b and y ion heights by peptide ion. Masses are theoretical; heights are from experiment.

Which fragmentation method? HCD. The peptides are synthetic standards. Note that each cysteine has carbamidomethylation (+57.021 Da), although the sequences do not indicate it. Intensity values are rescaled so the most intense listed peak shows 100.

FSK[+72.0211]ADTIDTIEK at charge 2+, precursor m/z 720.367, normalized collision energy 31
1292.658 [13] y(11)
1205.626 [19] y(10)
1164.578 [1] b(10)
1051.494 [1] b(9)
1005.510 [100] y(9)
950.447 [2] b(8)
934.473 [71] y(8)
835.420 [2] b(7)
819.446 [28] y(7)
722.336 [3] b(6)
718.398 [15] y(6)
646.833 [6] y(11)^2
621.288 [4] b(5)
605.314 [25] y(5)
603.317 [20] y(10)^2
506.261 [5] b(4)
503.259 [1] y(9)^2
490.287 [22] y(4)
475.727 [1] b(8)^2
435.224 [29] b(3)
418.213 [11] b(7)^2
410.227 [1] y(7)^2
389.239 [17] y(3)
276.155 [22] y(2)
235.108 [18] b(2)
147.113 [22] y(1)

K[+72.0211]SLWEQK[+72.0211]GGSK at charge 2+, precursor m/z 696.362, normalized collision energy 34
1191.600 [48] y(10)
1104.568 [60] y(9)
991.484 [100] y(8)
844.420 [6] b(6)
805.405 [73] y(7)
716.361 [3] b(5)
676.362 [29] y(6)
587.319 [4] b(4)
552.788 [2] y(9)^2
548.304 [36] y(5)
496.246 [2] y(8)^2
401.239 [55] b(3)
348.188 [40] y(4)
291.166 [9] y(3)
288.155 [39] b(2)
234.145 [6] y(2)
147.113 [24] y(1)

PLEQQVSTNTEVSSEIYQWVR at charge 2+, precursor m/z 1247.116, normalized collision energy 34
1897.929 [33] y(16)
1798.861 [97] y(15)
1711.829 [42] y(14)
1610.781 [38] y(13)
1496.738 [29] y(12)
1395.690 [35] y(11)
1266.648 [52] y(10)
1167.579 [100] y(9)
1080.547 [24] y(8)
993.515 [10] y(7)
864.473 [36] y(6)
782.404 [8] b(7)
751.389 [49] y(5)
695.372 [52] b(6)
596.304 [88] b(5)
588.325 [30] y(4)
468.245 [62] b(4)
460.267 [34] y(3)
340.187 [92] b(3)
274.187 [15] y(2)
211.144 [72] b(2)
175.119 [48] y(1)

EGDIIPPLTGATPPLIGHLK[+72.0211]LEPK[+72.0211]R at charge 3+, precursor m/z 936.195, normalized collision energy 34
1871.075 [4] y(16)
1743.016 [8] y(14)
1641.969 [61] y(13)
1544.916 [15] y(12)
1334.779 [6] y(10)
1221.695 [31] y(9)
1164.674 [7] y(8)
1140.160 [100] y(20)^2
1091.633 [10] y(19)^2
1043.107 [6] y(18)^2
1027.615 [20] y(7)
986.565 [15] y(17)^2
936.504 [18] b(9)
914.531 [24] y(6)
872.012 [6] y(14)^2
821.488 [65] y(13)^2
772.962 [7] y(12)^2
714.414 [15] y(5)
611.351 [5] y(9)^2
601.330 [11] y(4)
582.840 [11] y(8)^2
528.266 [9] b(5)
472.288 [32] y(3)
415.182 [43] b(4)
302.098 [58] b(3)
175.119 [24] y(1)

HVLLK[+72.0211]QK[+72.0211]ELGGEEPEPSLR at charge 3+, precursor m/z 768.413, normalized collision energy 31
1605.848 [2] b(13)
1476.806 [8] b(12)
1347.763 [1] b(11)
1312.638 [3] y(12)
1290.742 [3] b(10)
1233.720 [10] b(9)
1183.595 [27] y(11)
1120.636 [25] b(8)
1070.511 [75] y(10)
1013.490 [27] y(9)
1008.518 [5] b(17)^2
991.594 [17] b(7)
956.468 [12] y(8)
920.968 [3] y(15)^2
916.475 [1] b(15)^2
827.426 [32] y(7)
791.477 [33] b(6)
756.881 [3] y(13)^2
698.383 [100] y(6)
674.385 [1] b(11)^2
663.419 [38] b(5)
645.874 [9] b(10)^2
617.364 [7] b(9)^2
601.330 [8] y(5)
592.301 [1] y(11)^2
560.822 [13] b(8)^2
507.249 [2] y(9)^2
496.300 [56] b(7)^2
472.288 [64] y(4)
463.303 [20] b(4)
414.217 [6] y(7)^2
350.219 [9] b(3)
349.695 [30] y(6)^2
332.213 [5] b(5)^2
288.203 [3] y(2)
237.135 [21] b(2)
236.648 [2] y(4)^2
175.119 [19] y(1)

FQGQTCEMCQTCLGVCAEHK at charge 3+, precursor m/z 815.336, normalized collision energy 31
1983.785 [1] y(16)
1593.664 [1] y(13)
1462.624 [12] y(12)
1371.513 [2] b(11)
1302.593 [22] y(11)
1270.465 [1] b(10)
1174.534 [43] y(10)
1142.406 [1] b(9)
1084.936 [20] y(18)^2
1073.487 [45] y(9)
992.396 [13] y(16)^2
982.376 [2] b(8)
941.872 [8] y(15)^2
913.456 [47] y(8)
851.335 [19] b(7)
800.372 [100] y(7)
743.350 [15] y(6)
731.815 [6] y(12)^2
722.293 [4] b(6)
644.282 [67] y(5)
587.771 [10] y(10)^2
562.262 [15] b(5)
537.247 [4] y(9)^2
484.251 [28] y(4)
461.214 [8] b(4)
413.214 [14] y(3)
400.690 [5] y(7)^2
333.156 [12] b(3)
322.645 [1] y(5)^2
284.172 [48] y(2)
276.134 [72] b(2)
147.113 [55] y(1)

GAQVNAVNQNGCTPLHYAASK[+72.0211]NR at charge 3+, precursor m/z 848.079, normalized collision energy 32
1546.743 [3] y(13)
1329.691 [5] y(11)
1228.643 [37] y(10)
1131.591 [2] y(9)
1053.507 [1] b(11)
1027.479 [6] b(20)^2
1018.506 [36] y(8)
951.947 [1] y(16)^2
882.443 [20] b(9)
881.448 [38] y(7)
830.897 [1] y(14)^2
718.384 [32] y(6)
665.349 [11] y(11)^2
647.347 [26] y(5)
640.341 [11] b(7)
614.825 [13] y(10)^2
576.310 [21] y(4)
566.299 [3] y(9)^2
541.273 [24] b(6)
509.757 [7] y(8)^2
489.278 [3] y(3)
470.236 [8] b(5)
356.193 [18] b(4)
289.162 [2] y(2)
257.124 [100] b(3)
175.119 [15] y(1)
129.066 [42] b(2)